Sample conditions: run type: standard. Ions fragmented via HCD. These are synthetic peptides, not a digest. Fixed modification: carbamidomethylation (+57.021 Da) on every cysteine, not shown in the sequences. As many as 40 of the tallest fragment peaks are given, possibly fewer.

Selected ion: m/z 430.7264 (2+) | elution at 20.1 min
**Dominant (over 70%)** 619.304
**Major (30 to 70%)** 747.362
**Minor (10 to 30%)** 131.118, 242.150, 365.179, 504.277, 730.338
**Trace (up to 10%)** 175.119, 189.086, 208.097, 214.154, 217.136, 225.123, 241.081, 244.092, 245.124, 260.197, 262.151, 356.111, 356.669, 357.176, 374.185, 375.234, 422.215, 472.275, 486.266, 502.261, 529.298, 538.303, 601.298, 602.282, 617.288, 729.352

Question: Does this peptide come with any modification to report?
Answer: No.

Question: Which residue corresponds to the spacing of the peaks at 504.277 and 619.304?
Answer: The two peaks differ by 115.027; this matches aspartate (D), residue mass 115.027.

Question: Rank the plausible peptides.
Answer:
  IQDELSR (99%)

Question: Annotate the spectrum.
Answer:
y1 175.119
y2 262.151
y3 375.234
y4 504.277
y5 619.304
y6 747.362
y6^2 374.185
b2 242.150
b3 357.176
y2-NH3 245.124
y4-H2O 486.266
y5-H2O 601.298
y5-NH3 602.282
y6-H2O 729.352
y6-NH3 730.338
y6-H2O^2 365.179
b2-NH3 225.123
a2 214.154
prec-NH3^2 422.215
int(QD) 244.092